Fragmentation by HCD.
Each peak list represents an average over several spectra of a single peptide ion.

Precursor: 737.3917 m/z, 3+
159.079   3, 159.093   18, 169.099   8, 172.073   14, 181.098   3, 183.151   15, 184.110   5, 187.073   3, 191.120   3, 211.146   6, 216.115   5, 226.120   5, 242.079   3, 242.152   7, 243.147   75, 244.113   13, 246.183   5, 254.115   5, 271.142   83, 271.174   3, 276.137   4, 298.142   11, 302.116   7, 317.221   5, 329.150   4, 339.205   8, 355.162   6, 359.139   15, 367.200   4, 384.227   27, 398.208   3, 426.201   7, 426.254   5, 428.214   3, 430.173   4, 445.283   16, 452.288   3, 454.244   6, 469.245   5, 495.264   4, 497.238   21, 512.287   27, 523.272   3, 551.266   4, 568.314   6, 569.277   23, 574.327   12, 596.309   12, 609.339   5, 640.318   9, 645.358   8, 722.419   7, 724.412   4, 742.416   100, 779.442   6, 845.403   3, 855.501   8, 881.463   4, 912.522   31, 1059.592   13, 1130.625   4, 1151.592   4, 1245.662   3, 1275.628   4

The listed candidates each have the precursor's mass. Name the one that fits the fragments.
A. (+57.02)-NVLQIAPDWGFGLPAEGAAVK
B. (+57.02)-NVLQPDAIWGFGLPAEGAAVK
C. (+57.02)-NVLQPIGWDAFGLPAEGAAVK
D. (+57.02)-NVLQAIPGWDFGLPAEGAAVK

The peptide is (+57.02)-NVLQPIGWDAFGLPAEGAAVK (C).

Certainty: high
Peak labels: 159.08 int DA-CO | 159.09 Imm-W | 169.10 int PA | 172.07 b1 | 183.15 int PI-CO | 187.07 int DA | 211.15 int PI | 216.12 int GW-CO | 226.12 int QP | 242.15 int LQ | 243.15 a2 | 244.11 int GW | 246.18 y2 | 254.12 b2-NH3 | 271.14 b2 | 276.14 int AFG | 298.14 int PAE | 302.12 int WD | 317.22 y3 | 329.15 int AEGA | 339.21 int LQP | 355.16 int PAEG | 359.14 int GWD | 367.20 b3-NH3 | 384.23 b3 | 426.20 int PAEGA | 430.17 int GWDA | 445.28 y5 | 452.29 int LQPI | 454.24 int PIGW | 495.26 b4-NH3 | 497.24 int PAEGAA | 512.29 b4 | 569.28 int PIGWD | 574.33 y6 | 609.34 b5 | 640.32 int PIGWDA | 645.36 y7 | 722.42 b6 | 724.41 y8-H2O | 742.42 y8 | 779.44 b7 | 855.50 y9 | 912.52 y10 | 1059.59 y11 | 1130.63 y12 | 1151.59 b10 | 1245.66 y13